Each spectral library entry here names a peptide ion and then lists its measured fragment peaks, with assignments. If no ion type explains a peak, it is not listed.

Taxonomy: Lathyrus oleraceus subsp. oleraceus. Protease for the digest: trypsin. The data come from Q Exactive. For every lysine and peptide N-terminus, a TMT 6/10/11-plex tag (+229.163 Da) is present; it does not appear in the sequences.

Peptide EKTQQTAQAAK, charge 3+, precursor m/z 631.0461
230.170(100) whole tag
447.312(30) y2
376.276(30) y1
518.349(28) y3
537.321(21) b5^2
473.295(15) b4^2
625.376(14) precursor-NH3^3
629.385(14) y4-NH3
Reliability: 99%

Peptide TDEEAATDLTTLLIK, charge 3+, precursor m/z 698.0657
775.366(100) b5
1062.479(95) b8
489.359(76) y2
376.275(76) y1
704.329(69) b4
846.404(58) b6
602.443(50) y3
230.170(33) whole tag
929.441(20) b7-H2O
947.449(18) b7
575.287(17) b3
446.245(16) b2
1044.468(14) b8-H2O
715.530(13) y4
676.333(9) a4
215.139(8) internal-LT
747.373(7) a5
217.082(6) internal-TD
816.575(6) y5
187.144(6) internal-LT-CO
1175.565(5) b9
818.407(4) a6
331.218(3) b1
197.128(3) internal-LT-H2O
Reliability: 99%

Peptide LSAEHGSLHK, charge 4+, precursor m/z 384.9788
110.072(100) Imm-H
376.275(55) y1
513.335(47) y2
630.365(41) b4
230.170(41) whole tag
430.286(35) b2
767.424(26) b5
501.323(22) b3
343.254(19) b1
824.451(18) b6
893.462(13) b7-H2O
602.371(12) a4
770.472(11) y5
473.329(11) a3
195.088(10) internal-HG
911.478(10) b7
315.259(9) a1
412.275(9) b2-H2O
402.291(6) a2
907.531(6) y6
282.120(6) internal-HGS
626.418(5) y3
749.410(5) b5-H2O
883.483(5) a7
395.204(4) internal-HGSL
483.313(4) b3-H2O
739.430(3) a5
713.450(3) y4
806.435(3) b6-H2O
264.109(3) internal-HGS-H2O
Reliability: 99%

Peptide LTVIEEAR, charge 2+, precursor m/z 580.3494
230.170(100) whole tag
175.119(78) y1
246.156(73) y2
543.370(61) b3
785.497(48) b5
444.302(40) b2
656.454(31) b4
158.092(31) y1-NH3
817.441(23) y7
343.254(22) b1
315.259(17) a1
375.199(16) y3
914.536(12) b6
112.087(11) Imm-R-NH3
229.129(11) y2-NH3
Reliability: 99%

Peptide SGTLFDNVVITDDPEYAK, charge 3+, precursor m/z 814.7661
964.492(100) b7
850.450(83) b6
588.355(63) b4
836.471(63) y5
230.170(38) whole tag
1063.562(38) b8
610.375(36) y3
376.275(34) y1
447.312(34) y2
475.271(28) b3
735.423(27) b5
120.081(26) Imm-F
227.102(15) internal-PE
739.419(13) y4
1035.567(13) a8
560.360(12) a4
199.108(10) internal-PE-CO
936.497(10) a7
1162.630(9) b9
263.102(9) internal-FD
230.077(7) internal-DN
951.497(7) y6
377.145(6) internal-FDN
707.428(6) a5
1167.572(6) y8
570.344(5) b4-H2O
332.108(5) internal-TDD
447.277(5) a3
947.470(5) b7-NH3
317.202(5) b1
374.223(5) b2
215.139(4) internal-TL
Reliability: 99%